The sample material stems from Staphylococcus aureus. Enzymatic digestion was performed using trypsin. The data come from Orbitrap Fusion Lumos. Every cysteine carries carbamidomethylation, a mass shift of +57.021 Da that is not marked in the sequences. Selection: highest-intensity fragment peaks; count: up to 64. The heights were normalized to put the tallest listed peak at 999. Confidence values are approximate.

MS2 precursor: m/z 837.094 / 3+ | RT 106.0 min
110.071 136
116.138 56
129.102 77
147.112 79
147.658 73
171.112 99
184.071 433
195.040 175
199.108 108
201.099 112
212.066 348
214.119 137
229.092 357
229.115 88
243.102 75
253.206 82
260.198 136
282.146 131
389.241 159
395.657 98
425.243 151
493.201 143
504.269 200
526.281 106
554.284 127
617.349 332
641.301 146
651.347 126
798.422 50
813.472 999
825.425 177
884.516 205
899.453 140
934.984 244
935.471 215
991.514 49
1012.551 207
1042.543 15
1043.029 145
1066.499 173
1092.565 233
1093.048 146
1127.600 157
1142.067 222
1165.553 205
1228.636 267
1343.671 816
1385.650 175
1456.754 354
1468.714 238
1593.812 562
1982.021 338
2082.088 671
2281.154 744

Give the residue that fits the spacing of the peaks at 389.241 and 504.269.
They sit 115.028 apart, and that matches aspartate (D) (residue mass 115.027).

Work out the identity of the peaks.
y1+ +K = 147.112, y2+ +L = 260.198, y3+ +E = 389.241, y4+ +D = 504.269, y5+ +L = 617.349, y7+ +PV = 813.472, y8+ +A = 884.516, y9+ +Q = 1012.551, y10+ +D = 1127.600, y11+ +T = 1228.636, y12+ +D = 1343.671, y13+ +L = 1456.754, y14+ +H = 1593.812, y16++ +GF = 899.453, y17++ +A = 934.984, y18+ +I = 1982.021, y18++ = 991.514, y20++ +TT = 1092.565, y21+ +P = 2281.154, b2+ +NN = 229.092, y1-H2O+ = 129.102, b2-NH3+ = 212.066, a2+ = 201.099, internal PT-CO = 171.112, internal PT = 199.108, internal PVLD = 425.243, internal PVLDE = 554.284, immonium H = 110.071

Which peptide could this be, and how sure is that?
NNPTTIAGFHLDTDQAPVLDELK
Match confidence: firm, 99%
Alternatives: -

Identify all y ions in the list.
y1, y2, y3, y4, y5, y7, y8, y9, y10, y11, y12, y13, y14, y16, y17, y18, y20 and y21.